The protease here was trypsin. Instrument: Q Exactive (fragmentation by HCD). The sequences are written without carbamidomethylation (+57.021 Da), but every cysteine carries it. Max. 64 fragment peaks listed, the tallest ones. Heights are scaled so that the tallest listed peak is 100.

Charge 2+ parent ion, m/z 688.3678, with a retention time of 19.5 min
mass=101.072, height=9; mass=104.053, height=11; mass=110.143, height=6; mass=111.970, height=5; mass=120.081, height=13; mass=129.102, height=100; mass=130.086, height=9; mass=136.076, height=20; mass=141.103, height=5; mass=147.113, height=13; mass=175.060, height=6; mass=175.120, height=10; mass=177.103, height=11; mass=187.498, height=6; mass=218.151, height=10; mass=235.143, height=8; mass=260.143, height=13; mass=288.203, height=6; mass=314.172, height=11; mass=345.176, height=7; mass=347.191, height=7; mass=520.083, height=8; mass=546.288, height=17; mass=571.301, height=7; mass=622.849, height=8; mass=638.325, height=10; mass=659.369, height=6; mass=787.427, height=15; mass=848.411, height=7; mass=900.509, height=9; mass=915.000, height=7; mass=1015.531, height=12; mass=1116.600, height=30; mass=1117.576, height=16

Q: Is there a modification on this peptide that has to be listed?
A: Negative.

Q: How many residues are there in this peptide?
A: 12 residues in total.

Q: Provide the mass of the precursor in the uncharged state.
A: 1374.721 Da. Working: subtract the proton mass 1.00728 from the m/z, then multiply by 2.

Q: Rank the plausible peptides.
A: MKTDIQIAQEAK, almost certain, 99%

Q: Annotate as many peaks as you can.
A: 147.113 [y1], 218.151 [y2], 347.191 [y3], 546.288 [y5], 659.369 [y6], 787.427 [y7], 900.509 [y8], 1015.531 [y9], 1116.600 [y10], 622.849 [y11^2], 260.143 [b2], 129.102 [y1-H2O], 130.086 [y1-NH3], 571.301 [b5-H2O], 345.176 [internal KTD], 101.072 [immonium Q], 104.053 [immonium M]